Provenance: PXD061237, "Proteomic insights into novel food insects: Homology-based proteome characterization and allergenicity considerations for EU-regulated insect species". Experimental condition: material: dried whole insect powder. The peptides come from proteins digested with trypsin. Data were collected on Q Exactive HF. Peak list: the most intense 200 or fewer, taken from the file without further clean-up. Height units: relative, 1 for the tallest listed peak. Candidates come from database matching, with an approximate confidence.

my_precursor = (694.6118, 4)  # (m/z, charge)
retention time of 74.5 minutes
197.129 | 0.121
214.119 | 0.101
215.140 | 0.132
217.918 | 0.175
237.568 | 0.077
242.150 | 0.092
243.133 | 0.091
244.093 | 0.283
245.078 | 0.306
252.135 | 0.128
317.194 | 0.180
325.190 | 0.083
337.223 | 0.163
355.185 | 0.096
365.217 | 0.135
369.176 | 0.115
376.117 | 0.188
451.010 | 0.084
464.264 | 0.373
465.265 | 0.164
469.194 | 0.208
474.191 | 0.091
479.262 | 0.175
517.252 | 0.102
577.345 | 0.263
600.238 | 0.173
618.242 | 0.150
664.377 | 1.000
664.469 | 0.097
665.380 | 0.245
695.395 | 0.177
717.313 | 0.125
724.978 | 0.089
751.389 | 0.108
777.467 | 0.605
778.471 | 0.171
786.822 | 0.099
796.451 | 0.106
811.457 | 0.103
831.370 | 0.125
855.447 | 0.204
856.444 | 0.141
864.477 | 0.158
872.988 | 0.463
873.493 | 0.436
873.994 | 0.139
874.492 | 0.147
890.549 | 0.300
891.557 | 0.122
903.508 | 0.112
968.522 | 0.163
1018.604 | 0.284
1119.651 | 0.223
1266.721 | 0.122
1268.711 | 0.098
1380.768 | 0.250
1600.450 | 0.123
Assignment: ELDEMVNEAPGPINFTQLLSLFAAR
Estimated probability: 99%
Formula: C124H195N31O39S; Theoretical neutral mass: 2774.3949 Da; Share of listed intensity explained: 75%; Backbone bonds with an ion: 15 of 24; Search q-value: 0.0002; Observed mass: 2774.418 Da; Order taken from the database: E1-L2, D3-M5, E8-A9, P10-I13, A23-R25
Interpreted peaks:
214.12	int VN
215.14	a2
242.15	int QL
243.13	b2
244.09	int NE
245.08	int DE
252.14	int PGP
317.19	y3
365.22	int PGPI
376.12	int DEM
464.26	y4
465.27	y4 isotope
469.19	b4-H2O
479.26	int PGPIN
577.35	y5
600.24	b5-H2O
618.24	b5
664.38	y6
665.38	y6 isotope
717.31	b6
777.47	y7
778.47	y7 isotope
831.37	b7
864.48	y16-NH3 2+
872.99	y16 2+
873.49	y16 2+ isotope
873.99	y16 2+ 2nd isotope
874.49	y16 2+ 3rd isotope
890.55	y8
891.56	y8 isotope
1018.60	y9
1119.65	y10
1266.72	y11
1380.77	y12